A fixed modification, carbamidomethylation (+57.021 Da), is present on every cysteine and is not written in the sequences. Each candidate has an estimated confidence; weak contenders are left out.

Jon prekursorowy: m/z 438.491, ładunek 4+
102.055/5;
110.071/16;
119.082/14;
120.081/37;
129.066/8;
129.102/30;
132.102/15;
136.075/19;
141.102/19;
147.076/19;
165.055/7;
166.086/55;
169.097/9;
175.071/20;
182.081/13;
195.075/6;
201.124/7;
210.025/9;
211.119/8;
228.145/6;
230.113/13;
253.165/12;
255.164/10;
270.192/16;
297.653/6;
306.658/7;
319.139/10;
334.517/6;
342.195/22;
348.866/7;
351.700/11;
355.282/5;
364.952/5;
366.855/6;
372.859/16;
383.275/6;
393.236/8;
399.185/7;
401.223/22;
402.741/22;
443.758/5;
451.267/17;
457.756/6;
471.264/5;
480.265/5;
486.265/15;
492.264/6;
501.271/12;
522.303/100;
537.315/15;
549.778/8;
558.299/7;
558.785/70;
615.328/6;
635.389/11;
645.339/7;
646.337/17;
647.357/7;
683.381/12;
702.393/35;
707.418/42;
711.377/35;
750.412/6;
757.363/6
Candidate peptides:
#1 SDRAKVKTDDIARIY (0.99)
Modified residues: none | Formula: C75H127N23O25 | Calculated mass: 1749.9373 Da | Explained intensity: 35% | Backbone bonds with an ion: 9 of 14 | Protein: Protein FAM98B (FAM98B, Q52LJ0) | Location: 239-253
Ions assigned: 136.075 immonium Y; 175.071 a2; 182.081 y1; 334.517 b9^3; 372.859 b10^3; 393.236 b7^2; 443.758 b8^2; 451.267 y3; 471.264 int DRAK; 486.265 b13^3; 492.264 b9-H2O^2; 501.271 b9^2; 522.303 y4; 549.778 b10-H2O^2; 558.299 b5; 558.785 b10^2; 615.328 b11^2; 635.389 y5; 750.412 y6

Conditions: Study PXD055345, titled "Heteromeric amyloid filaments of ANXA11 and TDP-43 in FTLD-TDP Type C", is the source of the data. The sample was obtained from Homo sapiens. Recorded for this sample: material: prefrontal cortex, sarkosyl-insoluble filament extract; clinical group: FTLD-TDP type C; extract: sarkosyl-insoluble, chymotrypsin digest; fraction: 2. Cleaved with chymotrypsin. Fragmentation was carried out by HCD, with Q Exactive Plus as the instrument.